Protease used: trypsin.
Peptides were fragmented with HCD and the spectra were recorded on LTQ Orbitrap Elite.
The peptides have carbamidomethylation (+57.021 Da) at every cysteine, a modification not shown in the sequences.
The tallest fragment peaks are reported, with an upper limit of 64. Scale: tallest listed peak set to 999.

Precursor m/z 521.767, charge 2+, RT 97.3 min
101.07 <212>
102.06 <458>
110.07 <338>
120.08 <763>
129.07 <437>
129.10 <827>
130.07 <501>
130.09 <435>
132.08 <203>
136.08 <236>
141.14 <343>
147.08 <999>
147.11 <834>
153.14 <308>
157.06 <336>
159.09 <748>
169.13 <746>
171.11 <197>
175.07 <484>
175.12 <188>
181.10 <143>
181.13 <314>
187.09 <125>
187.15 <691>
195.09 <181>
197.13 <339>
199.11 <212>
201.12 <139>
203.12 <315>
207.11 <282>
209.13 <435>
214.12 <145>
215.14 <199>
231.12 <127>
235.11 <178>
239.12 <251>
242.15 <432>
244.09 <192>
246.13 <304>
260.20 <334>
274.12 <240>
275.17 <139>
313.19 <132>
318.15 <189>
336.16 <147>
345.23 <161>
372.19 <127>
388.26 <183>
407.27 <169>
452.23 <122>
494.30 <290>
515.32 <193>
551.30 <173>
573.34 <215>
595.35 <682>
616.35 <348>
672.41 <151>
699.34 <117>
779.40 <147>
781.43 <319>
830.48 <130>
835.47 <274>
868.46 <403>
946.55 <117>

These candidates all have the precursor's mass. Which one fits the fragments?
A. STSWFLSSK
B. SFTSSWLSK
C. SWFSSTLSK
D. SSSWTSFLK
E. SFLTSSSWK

It's D: SSSWTSFLK.

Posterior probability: 0.99
Ions assigned:
120.08	immonium F
129.10	y(1)-H2O
130.09	y(1)-NH3
147.08	a(2)
147.11	y(1)
157.06	b(2)-H2O
159.09	immonium W
175.07	b(2)
244.09	b(3)-H2O
260.20	y(2)
318.15	int. TSF-H2O
336.16	int. TSF
407.27	y(3)
494.30	y(4)
595.35	y(5)
781.43	y(6)
868.46	y(7)